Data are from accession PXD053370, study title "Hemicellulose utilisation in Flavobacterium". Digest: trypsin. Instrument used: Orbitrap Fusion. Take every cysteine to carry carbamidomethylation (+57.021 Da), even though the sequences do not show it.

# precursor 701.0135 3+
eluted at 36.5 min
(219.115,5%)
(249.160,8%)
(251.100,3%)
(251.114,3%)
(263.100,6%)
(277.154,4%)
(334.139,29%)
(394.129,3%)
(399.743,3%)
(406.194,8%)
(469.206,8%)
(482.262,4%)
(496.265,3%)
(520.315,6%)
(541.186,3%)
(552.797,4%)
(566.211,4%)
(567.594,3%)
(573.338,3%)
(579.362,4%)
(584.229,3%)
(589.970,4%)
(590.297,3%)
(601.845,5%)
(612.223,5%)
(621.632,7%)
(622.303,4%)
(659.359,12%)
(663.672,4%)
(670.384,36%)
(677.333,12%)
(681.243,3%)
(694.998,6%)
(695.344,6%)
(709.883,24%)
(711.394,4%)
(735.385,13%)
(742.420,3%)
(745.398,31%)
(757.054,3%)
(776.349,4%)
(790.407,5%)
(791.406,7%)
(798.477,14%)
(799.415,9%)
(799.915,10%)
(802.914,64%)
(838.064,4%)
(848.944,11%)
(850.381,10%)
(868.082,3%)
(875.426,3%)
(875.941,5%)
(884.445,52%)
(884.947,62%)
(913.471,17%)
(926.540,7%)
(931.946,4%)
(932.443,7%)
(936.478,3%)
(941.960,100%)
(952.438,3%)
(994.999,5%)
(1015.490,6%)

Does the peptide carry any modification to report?
Modifications to report: none.

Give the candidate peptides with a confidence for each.
AFDYDATDYLQKPIAVDR
P(correct): 99%

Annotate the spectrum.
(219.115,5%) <b2>
(249.160,8%) <internal YL-28>
(251.100,3%) <unassigned>
(251.114,3%) <unassigned>
(263.100,6%) <internal FD>
(277.154,4%) <internal YL>
(334.139,29%) <b3>
(394.129,3%) <unassigned>
(399.743,3%) <y7^2>
(406.194,8%) <unassigned>
(469.206,8%) <unassigned>
(482.262,4%) <unassigned>
(496.265,3%) <unassigned>
(520.315,6%) <y9^2>
(541.186,3%) <internal FDYD>
(552.797,4%) <unassigned>
(566.211,4%) <unassigned>
(567.594,3%) <unassigned>
(573.338,3%) <y5>
(579.362,4%) <unassigned>
(584.229,3%) <a5>
(589.970,4%) <unassigned>
(590.297,3%) <unassigned>
(601.845,5%) <y10^2>
(612.223,5%) <b5>
(621.632,7%) <unassigned>
(622.303,4%) <unassigned>
(659.359,12%) <y11^2>
(663.672,4%) <unassigned>
(670.384,36%) <y6>
(677.333,12%) <y17^3>
(681.243,3%) <unassigned>
(694.998,6%) <prec-18^3>
(695.344,6%) <unassigned>
(709.883,24%) <y12^2>
(711.394,4%) <unassigned>
(735.385,13%) <unassigned>
(742.420,3%) <unassigned>
(745.398,31%) <y13^2>
(757.054,3%) <unassigned>
(776.349,4%) <unassigned>
(790.407,5%) <unassigned>
(791.406,7%) <unassigned>
(798.477,14%) <y7>
(799.415,9%) <unassigned>
(799.915,10%) <unassigned>
(802.914,64%) <y14^2>
(838.064,4%) <unassigned>
(848.944,11%) <unassigned>
(850.381,10%) <unassigned>
(868.082,3%) <unassigned>
(875.426,3%) <unassigned>
(875.941,5%) <y15-17^2>
(884.445,52%) <y15^2>
(884.947,62%) <y15^2 iso1>
(913.471,17%) <unassigned>
(926.540,7%) <y8>
(931.946,4%) <unassigned>
(932.443,7%) <unassigned>
(936.478,3%) <unassigned>
(941.960,100%) <y16^2>
(952.438,3%) <unassigned>
(994.999,5%) <unassigned>
(1015.490,6%) <y17^2>